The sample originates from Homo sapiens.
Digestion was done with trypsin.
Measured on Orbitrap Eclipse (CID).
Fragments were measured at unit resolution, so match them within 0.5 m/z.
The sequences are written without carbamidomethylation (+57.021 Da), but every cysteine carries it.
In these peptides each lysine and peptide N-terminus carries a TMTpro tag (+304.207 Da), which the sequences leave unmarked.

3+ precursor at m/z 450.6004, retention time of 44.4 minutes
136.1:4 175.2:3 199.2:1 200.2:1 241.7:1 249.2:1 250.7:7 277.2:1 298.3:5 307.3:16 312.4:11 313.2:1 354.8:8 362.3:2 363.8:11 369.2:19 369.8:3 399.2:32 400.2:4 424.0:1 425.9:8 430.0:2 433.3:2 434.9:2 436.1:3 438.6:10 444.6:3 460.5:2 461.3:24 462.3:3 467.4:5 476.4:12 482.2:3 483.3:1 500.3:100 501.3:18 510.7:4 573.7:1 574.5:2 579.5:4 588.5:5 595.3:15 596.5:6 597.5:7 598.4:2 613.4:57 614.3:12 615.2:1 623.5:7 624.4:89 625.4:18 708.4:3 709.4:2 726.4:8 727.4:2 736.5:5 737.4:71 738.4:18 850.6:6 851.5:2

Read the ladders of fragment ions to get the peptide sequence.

The precursor sits at m/z 450.6004 with charge 3+, so the neutral mass is 1348.779 Da.

y ladder, read from the C-terminal end, beginning with water plus a proton (19.018):
y1 175.2: +156.2 = R
y2 312.4: +137.2 = H
y3 399.2: +86.8 = S
y4 500.3: +101.1 = T
y5 613.4: +113.1 = L/I
y6 726.4: +113.0 = L/I
Delta (MH+ - last y): 623.4 = a gap that may be R + Y, after taking off the terminal +304.21 (this step gives no order)

b series, reading in from the N-terminus, initial value a proton (1.007):
b1 362.3: +361.3 = G with the terminal +304.21
b2 461.3: +99.0 = V
b3 624.4: +163.1 = Y
b4 737.4: +113.0 = L/I
b5 850.6: +113.2 = L/I

The peptide matched here is GVYLLTSHR; its mass is calculated as 1348.779 Da. The steps do not tell L from I, so the letters chosen there are not shown by the ladders.

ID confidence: confident
Matched peaks:
| m/z | ion |
|---|---|
| 175.2 | y1 |
| 312.4 | y2 |
| 399.2 | y3 |
| 500.3 | y4 |
| 250.7 | y4++ |
| 613.4 | y5 |
| 307.3 | y5++ |
| 726.4 | y6 |
| 363.8 | y6++ |
| 362.3 | b1 |
| 461.3 | b2 |
| 624.4 | b3 |
| 737.4 | b4 |
| 369.2 | b4++ |
| 850.6 | b5 |
| 425.9 | b5++ |
| 476.4 | b6++ |
| 588.5 | b8++ |
| 482.2 | y4-H2O |
| 595.3 | y5-H2O |
| 708.4 | y6-H2O |
| 467.4 | b6-H2O++ |
| 433.3 | a2 |
| 136.1 | Y immonium |
| 400.2 | y3 isotope |
| 462.3 | b2 isotope |
| 501.3 | y4 isotope |
| 614.3 | y5 isotope |
| 625.4 | b3 isotope |
| 709.4 | y6-H2O isotope |
| 727.4 | y6 isotope |
| 738.4 | b4 isotope |
| 851.5 | b5 isotope |